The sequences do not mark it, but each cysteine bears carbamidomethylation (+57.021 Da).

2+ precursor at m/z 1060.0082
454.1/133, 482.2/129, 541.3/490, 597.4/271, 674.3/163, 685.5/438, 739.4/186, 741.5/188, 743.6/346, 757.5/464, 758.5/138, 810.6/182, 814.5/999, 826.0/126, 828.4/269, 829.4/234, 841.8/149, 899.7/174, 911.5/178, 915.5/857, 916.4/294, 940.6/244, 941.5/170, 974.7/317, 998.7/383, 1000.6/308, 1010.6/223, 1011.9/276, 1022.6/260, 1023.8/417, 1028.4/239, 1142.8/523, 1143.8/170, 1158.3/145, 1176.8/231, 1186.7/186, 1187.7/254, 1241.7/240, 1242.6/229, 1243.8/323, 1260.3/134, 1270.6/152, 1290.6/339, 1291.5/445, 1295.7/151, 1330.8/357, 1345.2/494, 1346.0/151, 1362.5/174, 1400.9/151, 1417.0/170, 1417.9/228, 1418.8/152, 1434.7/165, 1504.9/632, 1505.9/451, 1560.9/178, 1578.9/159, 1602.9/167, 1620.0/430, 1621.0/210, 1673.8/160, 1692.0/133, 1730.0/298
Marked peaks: y5 (541.3) | y7 (685.5) | y8 (814.5) | y9 (915.5) | y10 (1028.4) | y11 (1142.8) | y12 (1243.8) | y13 (1330.8) | y14 (1417.9) | y15 (1504.9) | y16 (1620.0) | y16^2 (810.6) | b14 (1434.7) | b16 (1578.9) | y14-NH3 (1400.9) | y16-NH3 (1602.9) | y17-NH3 (1673.8) | b5-H2O (482.2) | b6-H2O (597.4) | b12-H2O (1186.7) | b12-NH3 (1187.7) | b16-H2O (1560.9) | a7 (674.3) | y9+i (916.4) | y11+i (1143.8) | y14+i (1418.8) | y15+i (1505.9) | y16+i (1621.0)
First choice: EGELADSSSTNLTEGSPSPIK (0.99)
PTMs: none; Elemental formula: C87H143N23O38; Calculated monoisotopic mass: 2117.9964 Da; Precursor error: +2.6 ppm; Cleavages seen: 11 of 20; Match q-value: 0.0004; Precursor neutral mass: 2118.002 Da; Order not fixed by the main ion series: E1-A5, G15-S16, P17-K21

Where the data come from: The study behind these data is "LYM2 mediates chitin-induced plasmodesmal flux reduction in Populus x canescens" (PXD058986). Sampled organism(s): Populus tremula x Populus alba. The study asks whether poplar LYM2 paralogs and PcLYM2-2 splice variants are made as proteins and bind chitin. Leaf protein extracts of soil-grown grey poplar were enriched on chitin magnetic beads, and the pull-downs were separated by SDS-PAGE, digested in-gel and analysed by LC-MS/MS; there is no control group. Sample details: strain: INRA 717-1B4; material: leaf; extract: chitin bead affinity pull-down, SDS-PAGE gel slice in-gel tryptic digest. The digesting enzyme was trypsin. Spectrometer: LTQ Orbitrap Velos. Fragment m/z values are accurate only to about 0.5.